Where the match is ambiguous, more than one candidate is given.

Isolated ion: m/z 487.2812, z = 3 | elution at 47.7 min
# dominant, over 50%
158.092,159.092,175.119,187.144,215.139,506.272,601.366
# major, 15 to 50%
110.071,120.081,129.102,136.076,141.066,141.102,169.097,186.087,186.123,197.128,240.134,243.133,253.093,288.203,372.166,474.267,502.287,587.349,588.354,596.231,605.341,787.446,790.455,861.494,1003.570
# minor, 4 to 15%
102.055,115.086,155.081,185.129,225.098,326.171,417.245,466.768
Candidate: EITIAAAK[Carbamidomethyl]VPSFR - 0.90
Chemical formula: C66H110N18O19
Monoisotopic mass: 1458.8195 Da
Precursor mass error: +1.6 ppm
Backbone bonds with an ion: 8 of 12
Order not fixed by the main ion series: E1-I2, T3-I4, P10-F12
Marked peaks: 175.119 y_1; 506.272 y_4; 605.341 y_5; 790.455 y_6; 861.494 y_7; 466.768 y_8++; 1003.570 y_9; 502.287 y_9++; 243.133 b_2; 158.092 y_1-NH3; 326.171 b_3-H2O; 102.055 a_1; 215.139 a_2; 185.129 internal IA; 197.128 internal VP; 120.081 immonium F

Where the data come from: The sample is from Escherichia coli. Proteolytic enzyme: trypsin. Fragmentation: HCD; instrument: Q Exactive.